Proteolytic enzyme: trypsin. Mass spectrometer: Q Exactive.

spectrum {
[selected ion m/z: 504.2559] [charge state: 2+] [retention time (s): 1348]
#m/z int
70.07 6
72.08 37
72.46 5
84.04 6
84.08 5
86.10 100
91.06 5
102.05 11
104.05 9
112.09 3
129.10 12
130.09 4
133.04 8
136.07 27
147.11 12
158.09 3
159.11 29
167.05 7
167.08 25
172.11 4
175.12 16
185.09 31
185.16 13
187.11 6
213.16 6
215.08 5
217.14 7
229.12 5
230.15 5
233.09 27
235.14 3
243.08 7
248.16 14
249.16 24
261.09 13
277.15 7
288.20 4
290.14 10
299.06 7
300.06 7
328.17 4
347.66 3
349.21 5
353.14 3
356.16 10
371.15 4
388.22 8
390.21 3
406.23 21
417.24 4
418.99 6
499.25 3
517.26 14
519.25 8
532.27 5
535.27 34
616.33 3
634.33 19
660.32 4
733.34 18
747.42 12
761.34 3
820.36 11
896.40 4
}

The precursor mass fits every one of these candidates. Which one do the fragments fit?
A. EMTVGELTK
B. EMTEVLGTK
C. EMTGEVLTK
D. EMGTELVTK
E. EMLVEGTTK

Answer: E
Matched b and y ions: 4 for A, 4 for B, 4 for C, 4 for D and 8 for E.

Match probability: 99%
Fragment annotation: y1 at 147.11, y2 at 248.16, y3 at 349.21, y4 at 406.23, y5 at 535.27, y6 at 634.33, y7 at 747.42, b2 at 261.09, y1-H2O at 129.10, y1-NH3 at 130.09, y2-H2O at 230.15, y4-H2O at 388.22, y5-H2O at 517.26, y6-H2O at 616.33, b2-H2O at 243.08, b3-H2O at 356.16, a1 at 102.05, a2 at 233.09, LV-CO internal at 185.16, LV internal at 213.16, VE internal at 229.12, immonium V at 72.08, immonium E-H2O at 84.04, immonium K-NH3 at 84.08, immonium L/I at 86.10, immonium M at 104.05